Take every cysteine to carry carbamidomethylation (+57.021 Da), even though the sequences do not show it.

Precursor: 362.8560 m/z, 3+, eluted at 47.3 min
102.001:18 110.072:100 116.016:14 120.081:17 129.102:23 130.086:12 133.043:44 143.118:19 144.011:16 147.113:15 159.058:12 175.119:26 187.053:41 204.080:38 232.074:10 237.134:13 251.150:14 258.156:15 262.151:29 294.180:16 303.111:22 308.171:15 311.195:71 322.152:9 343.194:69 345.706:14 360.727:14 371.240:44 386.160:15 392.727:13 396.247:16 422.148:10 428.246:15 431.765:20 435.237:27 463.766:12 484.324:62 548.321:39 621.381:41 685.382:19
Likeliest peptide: CAAVHLLM[Oxidation]R
Estimated probability: 99%
Chemical formula: C45H79N15O12S2 | Precursor mass error: -1.1 ppm | Explained intensity: 74% | Bond coverage: 8 of 8
Fragment ions: 110.072 imm H, 133.043 a1, 175.119 y1, 204.080 a2, 232.074 b2, 237.134 int. VH, 251.150 int. HL, 258.156 y2-CH4SO, 303.111 b3, 308.171 int. AVH, 311.195 y5-CH4SO^2, 322.152 y2, 343.194 y5^2, 360.727 y6-CH4SO^2, 371.240 y3-CH4SO, 392.727 y6^2, 396.247 y7-CH4SO^2, 428.246 y7^2, 431.765 y8-CH4SO^2, 435.237 y3, 463.766 y8^2, 484.324 y4-CH4SO, 548.321 y4, 621.381 y5-CH4SO, 685.382 y5

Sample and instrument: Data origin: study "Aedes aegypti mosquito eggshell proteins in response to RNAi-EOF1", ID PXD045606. Species: Aedes aegypti aegypti. The sample: material: eggshell from mature ovarian follicles; extract: 6 M guanidine hydrochloride extraction, gel band; time: 4 days after blood meal. Cleavage enzyme: trypsin. The peptides were measured on Q Exactive Plus.